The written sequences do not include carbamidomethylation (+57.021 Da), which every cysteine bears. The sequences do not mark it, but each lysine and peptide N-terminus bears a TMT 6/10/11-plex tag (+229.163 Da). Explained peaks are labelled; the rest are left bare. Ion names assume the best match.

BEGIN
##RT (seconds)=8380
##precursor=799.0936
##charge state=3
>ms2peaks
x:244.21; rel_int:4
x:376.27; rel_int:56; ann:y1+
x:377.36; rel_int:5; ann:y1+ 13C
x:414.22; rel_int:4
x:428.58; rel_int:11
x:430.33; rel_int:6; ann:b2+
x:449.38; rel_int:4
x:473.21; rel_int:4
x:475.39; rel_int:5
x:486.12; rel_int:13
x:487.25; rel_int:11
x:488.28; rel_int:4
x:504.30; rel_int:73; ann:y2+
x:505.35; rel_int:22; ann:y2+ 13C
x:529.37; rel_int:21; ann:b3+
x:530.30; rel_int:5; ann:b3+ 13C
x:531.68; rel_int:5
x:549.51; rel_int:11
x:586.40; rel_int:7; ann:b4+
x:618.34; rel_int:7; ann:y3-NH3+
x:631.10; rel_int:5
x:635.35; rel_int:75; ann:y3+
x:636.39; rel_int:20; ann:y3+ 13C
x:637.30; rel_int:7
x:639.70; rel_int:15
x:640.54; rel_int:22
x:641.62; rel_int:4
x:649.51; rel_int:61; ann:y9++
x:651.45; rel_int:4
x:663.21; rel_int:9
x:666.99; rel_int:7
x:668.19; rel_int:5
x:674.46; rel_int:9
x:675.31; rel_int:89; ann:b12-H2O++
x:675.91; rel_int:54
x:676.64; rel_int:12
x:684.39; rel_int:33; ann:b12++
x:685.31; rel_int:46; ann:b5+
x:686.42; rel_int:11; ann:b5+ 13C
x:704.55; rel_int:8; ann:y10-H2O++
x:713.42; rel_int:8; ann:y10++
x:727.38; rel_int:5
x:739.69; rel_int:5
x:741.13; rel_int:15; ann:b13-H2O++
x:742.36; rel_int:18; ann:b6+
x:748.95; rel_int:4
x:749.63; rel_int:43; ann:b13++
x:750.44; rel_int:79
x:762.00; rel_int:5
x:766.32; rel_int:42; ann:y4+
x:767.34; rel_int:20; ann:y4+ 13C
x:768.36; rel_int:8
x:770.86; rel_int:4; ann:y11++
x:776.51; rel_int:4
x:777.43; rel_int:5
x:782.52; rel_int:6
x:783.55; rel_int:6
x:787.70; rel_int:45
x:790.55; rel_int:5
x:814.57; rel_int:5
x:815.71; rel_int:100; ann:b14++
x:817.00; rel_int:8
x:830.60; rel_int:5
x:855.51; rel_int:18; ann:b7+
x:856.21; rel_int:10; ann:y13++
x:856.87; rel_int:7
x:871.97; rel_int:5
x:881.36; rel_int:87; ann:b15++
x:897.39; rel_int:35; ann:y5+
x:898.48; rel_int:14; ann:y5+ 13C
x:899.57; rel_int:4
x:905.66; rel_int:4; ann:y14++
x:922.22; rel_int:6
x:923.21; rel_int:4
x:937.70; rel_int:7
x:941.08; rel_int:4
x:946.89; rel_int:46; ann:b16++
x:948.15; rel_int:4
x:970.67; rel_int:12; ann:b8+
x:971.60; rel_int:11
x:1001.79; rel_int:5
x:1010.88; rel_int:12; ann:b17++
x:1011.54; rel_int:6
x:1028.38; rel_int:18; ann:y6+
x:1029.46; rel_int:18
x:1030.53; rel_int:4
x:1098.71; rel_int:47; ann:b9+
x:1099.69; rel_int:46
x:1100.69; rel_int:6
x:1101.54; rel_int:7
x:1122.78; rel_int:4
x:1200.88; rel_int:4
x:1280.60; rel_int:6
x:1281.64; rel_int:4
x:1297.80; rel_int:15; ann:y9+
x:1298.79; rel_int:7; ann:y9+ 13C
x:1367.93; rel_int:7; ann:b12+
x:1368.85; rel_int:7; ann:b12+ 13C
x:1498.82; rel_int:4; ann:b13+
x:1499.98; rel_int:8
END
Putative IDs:
- SLVGVGIDQPTAMMMMQK, probability 99%
Modified residues: only the fixed ones | Calculated monoisotopic mass: 2394.2549 Da | Error: +1.7 ppm | Matched intensity: 66% | Backbone bonds with an ion: 14 of 17 | Taxon: Paratrimastix pyriformis | Specificity: one end was not made by the enzyme

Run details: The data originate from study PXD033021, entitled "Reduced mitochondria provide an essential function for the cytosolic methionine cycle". Taxonomy: Paratrimastix pyriformis. Experimental condition: material: cells; tmt channels: differential centrifugation subcellular fractions (LOPIT). Proteins were proteolysed with trypsin. Measured on Orbitrap Fusion (CID). The fragment scans are low resolution (about ±0.5 m/z).